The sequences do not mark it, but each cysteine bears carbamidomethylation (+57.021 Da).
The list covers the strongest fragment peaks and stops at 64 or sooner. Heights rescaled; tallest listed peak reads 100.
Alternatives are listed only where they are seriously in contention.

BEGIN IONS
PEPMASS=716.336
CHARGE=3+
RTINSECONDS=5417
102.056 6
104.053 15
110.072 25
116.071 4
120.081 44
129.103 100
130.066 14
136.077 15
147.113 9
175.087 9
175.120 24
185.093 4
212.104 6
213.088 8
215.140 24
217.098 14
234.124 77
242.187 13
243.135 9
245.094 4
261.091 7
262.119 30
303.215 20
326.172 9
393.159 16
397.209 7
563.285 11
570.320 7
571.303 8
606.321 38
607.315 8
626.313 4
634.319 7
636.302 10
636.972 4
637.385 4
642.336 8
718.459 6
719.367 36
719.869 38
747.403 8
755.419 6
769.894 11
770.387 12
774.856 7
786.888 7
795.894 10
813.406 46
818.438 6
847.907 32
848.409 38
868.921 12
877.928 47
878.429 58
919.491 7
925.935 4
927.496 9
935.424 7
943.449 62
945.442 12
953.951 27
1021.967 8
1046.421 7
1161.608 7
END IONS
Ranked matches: {"NFMESTPEPRPNEWEKR": "99%"}
Explained intensity: 52%
From protein: Band 4.1-like protein 2 (EPB41L2, O43491)
Location: 654-670
Assigned peaks:
a2: 234.124
y15++: 943.449
y14++ isotope: 878.429
y14++: 877.928
y13++: 813.406
immonium F: 120.081
y11++ isotope: 719.869
y9++: 606.321
y11++: 719.367
b2: 262.119
y1: 175.120
y2: 303.215
b3: 393.159
immonium M: 104.053
y14-H2O++: 868.921
y12++: 769.894
internal ME: 261.091
immonium E: 102.056
internal PN: 212.104
b2-NH3: 245.094

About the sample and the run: Taxon: Homo sapiens. Conditions of this sample: material: cultured cells; method: SILAC triplex (light, medium, heavy), Q Exactive HCD DDA; mixed cell types: embryonic stem cells, embryonic stem cell-derived MSC, bone marrow-derived MSC; extract: nuclear protein fraction; fraction: 3. The digest was prepared with trypsin. Peptides were fragmented with HCD.